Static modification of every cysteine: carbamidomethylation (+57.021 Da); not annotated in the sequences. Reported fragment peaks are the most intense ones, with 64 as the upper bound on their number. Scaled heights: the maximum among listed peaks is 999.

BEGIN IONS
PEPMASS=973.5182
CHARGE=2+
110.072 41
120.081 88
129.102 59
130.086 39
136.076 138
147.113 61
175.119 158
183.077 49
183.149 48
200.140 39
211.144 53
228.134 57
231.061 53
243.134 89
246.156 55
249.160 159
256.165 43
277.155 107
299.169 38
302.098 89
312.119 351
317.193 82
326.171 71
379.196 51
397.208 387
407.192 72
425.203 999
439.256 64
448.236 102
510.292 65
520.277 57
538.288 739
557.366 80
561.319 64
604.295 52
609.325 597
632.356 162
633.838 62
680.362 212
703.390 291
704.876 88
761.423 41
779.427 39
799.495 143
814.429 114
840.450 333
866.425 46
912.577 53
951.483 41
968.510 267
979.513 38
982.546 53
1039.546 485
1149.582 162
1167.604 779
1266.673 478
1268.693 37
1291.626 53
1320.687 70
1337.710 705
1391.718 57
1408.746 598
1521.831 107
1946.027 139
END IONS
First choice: (pyro)-QAELLAAVQAQHAALMAAR (prob. 0.99)
Chemical formula: C84H140N26O25S | Theoretical neutral mass: 1945.0204 Da | Precursor mass error: +0.8 ppm | Share of listed intensity explained: 83%
Ion assignments: 175.12 (y1 +R); 246.16 (y2 +A); 317.19 (y3 +A); 448.24 (y4 +M); 561.32 (y5 +L); 632.36 (y6 +A); 703.39 (y7 +A); 840.45 (y8 +H); 968.51 (y9 +Q); 1039.55 (y10 +A); 520.28 (y10^2); 1167.60 (y11 +Q); 1266.67 (y12 +V); 633.84 (y12^2); 1337.71 (y13 +A); 1408.75 (y14 +A); 704.88 (y14^2); 1521.83 (y15 +L); 761.42 (y15^2); 183.08 (b2 +(pyro)-QA); 312.12 (b3 +E); 425.20 (b4 +L); 538.29 (b5 +L); 609.33 (b6 +A); 680.36 (b7 +A); 779.43 (b8 +V); 951.48 (y9-17); 1320.69 (y13-17); 1391.72 (y14-17); 407.19 (b4-18); 397.21 (a4); 510.29 (a5); 1946.03 (prec); 200.14 (int(VQ-28)); 228.13 (int(VQ)); 243.13 (int(EL)); 256.17 (int(LAA)); 299.17 (int(AVQ)); 110.07 (imm(H))

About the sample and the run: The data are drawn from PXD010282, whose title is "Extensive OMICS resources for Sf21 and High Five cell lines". The study's record names Spodoptera frugiperda and Trichoplusia ni. Digestion of the proteins employed trypsin. The software merged each recognised isotope cluster into one peak at charge 1.